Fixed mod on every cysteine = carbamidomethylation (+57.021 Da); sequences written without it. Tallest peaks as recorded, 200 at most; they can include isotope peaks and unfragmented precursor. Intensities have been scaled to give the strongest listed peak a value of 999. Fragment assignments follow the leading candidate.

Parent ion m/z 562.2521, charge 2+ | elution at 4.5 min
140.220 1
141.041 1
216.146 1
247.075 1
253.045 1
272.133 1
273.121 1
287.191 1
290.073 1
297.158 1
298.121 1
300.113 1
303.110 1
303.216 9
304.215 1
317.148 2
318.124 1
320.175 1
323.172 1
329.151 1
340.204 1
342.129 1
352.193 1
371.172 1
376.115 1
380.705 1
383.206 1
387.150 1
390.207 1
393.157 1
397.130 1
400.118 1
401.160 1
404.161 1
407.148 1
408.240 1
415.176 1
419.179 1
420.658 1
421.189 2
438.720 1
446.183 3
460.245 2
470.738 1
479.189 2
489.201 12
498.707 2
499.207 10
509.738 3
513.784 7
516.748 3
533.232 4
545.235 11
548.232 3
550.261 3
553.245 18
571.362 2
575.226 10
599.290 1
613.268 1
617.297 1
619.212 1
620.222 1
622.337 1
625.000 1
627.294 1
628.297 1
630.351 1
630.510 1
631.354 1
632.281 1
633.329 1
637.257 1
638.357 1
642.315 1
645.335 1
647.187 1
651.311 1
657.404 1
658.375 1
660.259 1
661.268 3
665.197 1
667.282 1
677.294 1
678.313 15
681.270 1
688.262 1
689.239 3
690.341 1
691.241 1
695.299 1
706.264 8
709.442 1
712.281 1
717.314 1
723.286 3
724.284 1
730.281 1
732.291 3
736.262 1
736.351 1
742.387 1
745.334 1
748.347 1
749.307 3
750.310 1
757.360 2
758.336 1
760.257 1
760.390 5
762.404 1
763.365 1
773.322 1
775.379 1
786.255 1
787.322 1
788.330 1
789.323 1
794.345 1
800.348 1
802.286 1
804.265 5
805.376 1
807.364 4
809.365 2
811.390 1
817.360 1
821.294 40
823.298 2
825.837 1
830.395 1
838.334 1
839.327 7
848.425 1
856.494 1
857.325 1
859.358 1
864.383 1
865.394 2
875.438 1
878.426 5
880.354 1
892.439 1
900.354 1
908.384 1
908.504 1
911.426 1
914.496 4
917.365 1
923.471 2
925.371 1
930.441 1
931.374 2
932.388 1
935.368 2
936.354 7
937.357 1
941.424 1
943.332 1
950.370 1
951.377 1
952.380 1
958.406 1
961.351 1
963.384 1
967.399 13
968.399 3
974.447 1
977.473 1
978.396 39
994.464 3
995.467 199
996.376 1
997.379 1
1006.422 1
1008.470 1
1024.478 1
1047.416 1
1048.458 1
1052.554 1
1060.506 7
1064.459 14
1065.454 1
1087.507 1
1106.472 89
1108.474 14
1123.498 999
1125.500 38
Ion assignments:
m/z 300.11: b2-17
m/z 303.22: y2
m/z 446.18: b3
m/z 489.20: b7^2
m/z 553.25: p-18^2
m/z 575.23: b4
m/z 678.31: y5
m/z 688.26: b5-18
m/z 689.24: b5-17
m/z 706.26: b5
m/z 804.27: b6-17
m/z 807.36: y6
m/z 821.29: b6
m/z 950.37: y7-17
m/z 967.40: y7
m/z 968.40: y7 iso1
m/z 1123.50: p
Top candidate: RCEEMDRK
Chance of being right: 90%
Modified residues: only the fixed ones
Formula: C42H74N16O16S2
Precursor error: -1.2 ppm
Share of listed intensity explained: 65%
Cleavages seen: 7 of 7
Protein: V-type proton ATPase 116 kDa subunit a 1 (Atp6v0a1, Q9Z1G4)
Residues: 57-64
Stretches of unproven order: none

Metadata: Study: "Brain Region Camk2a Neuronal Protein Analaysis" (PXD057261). The sample was sourced from Mus musculus. The peptides come from proteins digested with trypsin. Measured on timsTOF Pro.